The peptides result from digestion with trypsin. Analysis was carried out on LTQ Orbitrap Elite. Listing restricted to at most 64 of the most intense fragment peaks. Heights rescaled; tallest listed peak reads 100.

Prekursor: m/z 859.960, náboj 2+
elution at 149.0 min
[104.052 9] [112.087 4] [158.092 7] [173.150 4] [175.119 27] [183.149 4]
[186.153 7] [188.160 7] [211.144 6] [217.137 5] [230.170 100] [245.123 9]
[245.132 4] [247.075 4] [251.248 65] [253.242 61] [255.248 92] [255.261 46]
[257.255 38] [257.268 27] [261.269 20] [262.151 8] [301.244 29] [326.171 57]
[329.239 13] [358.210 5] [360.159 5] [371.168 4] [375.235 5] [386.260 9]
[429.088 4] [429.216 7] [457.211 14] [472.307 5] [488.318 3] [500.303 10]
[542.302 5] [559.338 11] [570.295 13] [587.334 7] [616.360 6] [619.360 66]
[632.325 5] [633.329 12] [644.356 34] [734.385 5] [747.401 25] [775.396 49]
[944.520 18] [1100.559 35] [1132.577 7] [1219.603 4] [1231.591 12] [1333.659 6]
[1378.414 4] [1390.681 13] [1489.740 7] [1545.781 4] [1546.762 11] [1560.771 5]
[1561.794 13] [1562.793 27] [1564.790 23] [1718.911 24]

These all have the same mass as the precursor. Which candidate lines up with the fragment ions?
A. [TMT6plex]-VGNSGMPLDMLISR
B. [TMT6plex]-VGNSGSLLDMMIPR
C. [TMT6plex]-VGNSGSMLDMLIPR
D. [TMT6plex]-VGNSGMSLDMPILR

Choice A ([TMT6plex]-VGNSGMPLDMLISR).

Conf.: 99%
Assignments: 104.052 imm. M, 112.087 imm. R-NH3, 158.092 y1-NH3, 175.119 y1, 230.170 cleaved tag, 245.123 y2-NH3, 262.151 y2, 301.244 a1, 326.171 int PLD, 329.239 b1, 358.210 y3-NH3, 360.159 int LDM, 375.235 y3, 386.260 b2, 457.211 int MPLD, 472.307 a3, 488.318 y4, 500.303 b3, 559.338 a4, 570.295 int PLDML, 587.334 b4, 616.360 a5, 619.360 y5, 644.356 b5, 734.385 y6, 747.401 a6, 775.396 b6, 944.520 y8, 1100.559 b9, 1132.577 y10, 1231.591 b10, 1333.659 y12, 1390.681 y13, 1718.911 precursor